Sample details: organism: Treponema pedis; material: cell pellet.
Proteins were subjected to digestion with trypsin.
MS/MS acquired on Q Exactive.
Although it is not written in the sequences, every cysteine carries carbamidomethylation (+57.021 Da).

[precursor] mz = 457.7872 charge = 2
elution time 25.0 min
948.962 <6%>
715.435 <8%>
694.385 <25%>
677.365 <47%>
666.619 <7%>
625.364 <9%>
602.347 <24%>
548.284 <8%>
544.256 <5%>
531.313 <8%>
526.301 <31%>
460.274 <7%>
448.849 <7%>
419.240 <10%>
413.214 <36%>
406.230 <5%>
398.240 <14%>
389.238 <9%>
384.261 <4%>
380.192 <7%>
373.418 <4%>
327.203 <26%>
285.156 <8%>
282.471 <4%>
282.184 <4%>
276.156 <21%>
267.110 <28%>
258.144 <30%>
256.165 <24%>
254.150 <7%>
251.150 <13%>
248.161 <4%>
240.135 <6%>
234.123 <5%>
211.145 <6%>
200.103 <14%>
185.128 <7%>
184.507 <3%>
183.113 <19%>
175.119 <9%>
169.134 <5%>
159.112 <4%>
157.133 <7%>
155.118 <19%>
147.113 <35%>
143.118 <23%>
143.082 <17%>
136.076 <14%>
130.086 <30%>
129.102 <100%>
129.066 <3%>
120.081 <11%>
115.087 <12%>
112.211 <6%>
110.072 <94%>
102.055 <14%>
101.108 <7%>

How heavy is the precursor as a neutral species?
Applying (m/z − 1.00728) × 2 yields 913.560 Da.

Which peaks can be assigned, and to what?
129.102 y1-H2O, 147.113 y1, 130.086 y1-NH3, 258.144 y2-H2O, 327.203 AAIA internal, 256.165 AAI internal, 276.156 y2, 183.113 b2-NH3, 102.055 Imm-E, 389.238 y3, 531.313 y5, 715.435 y7, 101.108 a1, 460.274 y4, 254.150 b3-NH3, 384.261 b4

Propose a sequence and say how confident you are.
1) KAAIAAIEK, 99%